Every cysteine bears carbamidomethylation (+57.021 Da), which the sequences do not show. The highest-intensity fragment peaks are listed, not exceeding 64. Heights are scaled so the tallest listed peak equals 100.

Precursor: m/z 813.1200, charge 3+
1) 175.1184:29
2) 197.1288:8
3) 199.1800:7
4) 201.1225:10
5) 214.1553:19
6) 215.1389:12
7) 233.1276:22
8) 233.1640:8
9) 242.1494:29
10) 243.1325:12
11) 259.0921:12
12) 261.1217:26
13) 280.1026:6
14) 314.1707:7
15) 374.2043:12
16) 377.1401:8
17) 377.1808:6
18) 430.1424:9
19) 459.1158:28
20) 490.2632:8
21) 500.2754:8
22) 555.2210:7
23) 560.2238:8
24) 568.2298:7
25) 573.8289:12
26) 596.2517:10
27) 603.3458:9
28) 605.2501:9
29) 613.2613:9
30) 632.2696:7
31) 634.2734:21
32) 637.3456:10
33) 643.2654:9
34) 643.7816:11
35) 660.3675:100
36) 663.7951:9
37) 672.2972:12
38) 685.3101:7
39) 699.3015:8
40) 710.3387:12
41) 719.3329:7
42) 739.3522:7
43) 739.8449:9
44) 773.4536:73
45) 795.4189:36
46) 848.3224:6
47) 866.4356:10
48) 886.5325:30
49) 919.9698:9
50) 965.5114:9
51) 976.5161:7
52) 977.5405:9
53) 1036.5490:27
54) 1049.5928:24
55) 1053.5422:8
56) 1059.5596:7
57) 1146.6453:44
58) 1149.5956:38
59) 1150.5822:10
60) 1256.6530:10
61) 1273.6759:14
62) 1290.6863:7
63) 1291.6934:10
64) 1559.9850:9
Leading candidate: QIVLSHLLGDAGSPYLIGLISDR (very high, 99%)
Modifications: none | Elemental formula: C110H181N29O33 | Error: +0.2 ppm | Cleavages seen: 11 of 22 | From protein: Protein spinster homolog 1 (SPNS1, Q9H2V7) | Protein positions: 422-444 | Protein's organism: Homo sapiens | Order not fixed by the main ion series: Q1-I2, V3-A11, G12-S13, S21-D22
Peak labels:
ion	m/z
y1	175.12
LS internal	201.12
a2	214.16
PY-CO internal	233.13
b2	242.15
PY internal	261.12
PYL internal	374.20
y3	377.18
y4	490.26
y10(2+)	573.83
y5	603.35
b13-H2O(2+)	637.35
y6	660.37
y7	773.45
y8	886.53
y9	1049.59
y10	1146.65
b13-H2O	1273.68
y12	1290.69
b13	1291.69

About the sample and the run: The origin of the sample is Homo sapiens. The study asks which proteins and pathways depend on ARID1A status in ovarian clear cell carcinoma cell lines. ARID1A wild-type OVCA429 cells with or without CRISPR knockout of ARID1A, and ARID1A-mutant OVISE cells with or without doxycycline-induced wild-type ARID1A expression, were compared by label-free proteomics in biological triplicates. Sample conditions: material: cultured cells; medium: RPMI 1640 with 10% fetal calf serum. Which fragmentation method? HCD.